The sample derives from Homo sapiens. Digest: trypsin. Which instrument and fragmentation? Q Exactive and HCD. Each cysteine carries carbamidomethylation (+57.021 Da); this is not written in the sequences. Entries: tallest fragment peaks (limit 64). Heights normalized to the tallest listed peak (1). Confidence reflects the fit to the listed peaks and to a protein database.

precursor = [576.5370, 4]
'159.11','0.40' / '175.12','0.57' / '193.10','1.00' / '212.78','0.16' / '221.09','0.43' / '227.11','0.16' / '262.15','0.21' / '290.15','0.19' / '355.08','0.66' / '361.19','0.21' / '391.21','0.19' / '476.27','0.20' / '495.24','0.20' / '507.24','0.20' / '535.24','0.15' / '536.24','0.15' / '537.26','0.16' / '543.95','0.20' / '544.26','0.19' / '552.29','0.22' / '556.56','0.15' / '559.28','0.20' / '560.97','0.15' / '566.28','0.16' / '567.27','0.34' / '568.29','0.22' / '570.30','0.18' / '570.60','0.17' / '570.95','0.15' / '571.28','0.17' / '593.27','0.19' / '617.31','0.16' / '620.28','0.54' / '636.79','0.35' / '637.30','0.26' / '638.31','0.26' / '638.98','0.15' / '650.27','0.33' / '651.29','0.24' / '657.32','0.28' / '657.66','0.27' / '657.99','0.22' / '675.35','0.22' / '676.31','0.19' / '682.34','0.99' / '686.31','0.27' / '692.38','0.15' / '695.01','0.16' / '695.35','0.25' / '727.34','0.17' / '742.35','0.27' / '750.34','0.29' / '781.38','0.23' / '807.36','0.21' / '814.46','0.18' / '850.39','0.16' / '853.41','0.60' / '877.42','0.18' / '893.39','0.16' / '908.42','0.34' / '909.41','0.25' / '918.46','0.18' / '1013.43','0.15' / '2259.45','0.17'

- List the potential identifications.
  GYLGPPHQGPPM(+15.99)HHVPGHESR (prob. 98%)

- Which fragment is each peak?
  175.12 -> y1, 193.10 -> a2, 221.09 -> b2, 262.15 -> y2, 391.21 -> b4, 567.27 -> y5-H2O, 593.27 -> y10-NH3++, 638.31 -> b18+++, 657.32 -> y18+++, 682.34 -> y6, 695.01 -> y19+++, 695.35 -> y13-CH4SO++, 727.34 -> y13++, 781.38 -> y7, 908.42 -> y16++, 918.46 -> y8

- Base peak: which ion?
  The ion a2 accounts for m/z 193.10: the first 2 residues (GY), charge 1+, minus CO.

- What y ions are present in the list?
  y1, y2, y6, y7, y8, y13, y16, y18 and y19.